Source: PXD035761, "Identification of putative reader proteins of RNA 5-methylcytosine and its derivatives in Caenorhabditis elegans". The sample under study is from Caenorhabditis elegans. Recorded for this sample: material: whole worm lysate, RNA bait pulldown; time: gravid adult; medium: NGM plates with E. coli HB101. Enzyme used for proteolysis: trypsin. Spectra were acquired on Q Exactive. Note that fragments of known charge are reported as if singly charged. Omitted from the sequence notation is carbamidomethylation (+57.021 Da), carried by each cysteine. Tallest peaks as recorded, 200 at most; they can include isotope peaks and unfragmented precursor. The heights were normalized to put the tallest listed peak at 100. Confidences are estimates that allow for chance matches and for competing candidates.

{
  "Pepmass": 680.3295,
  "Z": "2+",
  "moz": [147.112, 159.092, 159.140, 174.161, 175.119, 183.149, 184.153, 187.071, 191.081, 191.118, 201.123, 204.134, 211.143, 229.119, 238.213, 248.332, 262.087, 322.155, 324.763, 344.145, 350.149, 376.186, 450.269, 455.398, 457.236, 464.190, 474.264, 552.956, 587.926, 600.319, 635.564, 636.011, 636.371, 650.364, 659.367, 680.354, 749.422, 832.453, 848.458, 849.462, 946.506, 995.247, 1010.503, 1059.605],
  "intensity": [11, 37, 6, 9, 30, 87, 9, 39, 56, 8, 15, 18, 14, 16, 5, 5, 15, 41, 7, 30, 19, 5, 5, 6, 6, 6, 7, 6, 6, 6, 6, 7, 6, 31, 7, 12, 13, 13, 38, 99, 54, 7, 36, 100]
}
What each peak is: 175.12 -> y1, 650.36 -> y5, 749.42 -> y6, 1010.50 -> y8, 350.15 -> b2, 464.19 -> b3, 946.51 -> y8-CH4SO, 322.16 -> a2, 159.09 -> imm W
Top candidate: YWNM[Oxidation]VQAYLR
Assignment confidence: firm
Modified residues: oxidation on M4
Calculated mass: 1358.6441 Da
Mass error: +0.2 ppm
Share of listed intensity explained: 28%
Bonds covered: 5 of 9
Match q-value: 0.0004
Neutral mass: 1358.644 Da